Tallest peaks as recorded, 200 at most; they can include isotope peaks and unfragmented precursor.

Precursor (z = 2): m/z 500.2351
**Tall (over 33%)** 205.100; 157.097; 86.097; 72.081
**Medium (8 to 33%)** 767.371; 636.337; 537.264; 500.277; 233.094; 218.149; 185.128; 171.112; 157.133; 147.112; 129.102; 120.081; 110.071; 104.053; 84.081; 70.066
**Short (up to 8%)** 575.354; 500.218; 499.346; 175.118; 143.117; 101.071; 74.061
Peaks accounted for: y1+ +K at 147.112; y2+ +A at 218.149; y5+ +FGD at 537.264; y6+ +V at 636.337; y7+ +M at 767.371; b2+ +TM at 233.094; y1-H2O+ at 129.102; a1+ at 74.061; a2+ at 205.100; immonium V at 72.081; immonium K-NH3 at 84.081; immonium M at 104.053; immonium F at 120.081
Proposed sequence: TMMVFGDAK
Posterior probability: 99%
Chemical formula: C43H70N10O13S2
Calculated monoisotopic mass: 998.4565 Da
Cleavages seen: 5 of 8
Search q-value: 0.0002
Protein: NAD(P) transhydrogenase subunit beta (pntB, Q88RH4)
Taxon: Pseudomonas putida
Observed mass: 998.456 Da
Order not fixed by the main ion series: T1-M2, F5-D7

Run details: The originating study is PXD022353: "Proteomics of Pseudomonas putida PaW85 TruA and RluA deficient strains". Origin (species): Pseudomonas putida KT2440. The sample: strain: PaW85 (KT2440 isogenic); material: whole cells; genotype: rluA deletion; medium: M9 glucose + casamino acids; time: mid-log phase. The proteins were cleaved with trypsin. MS used: LTQ Orbitrap XL.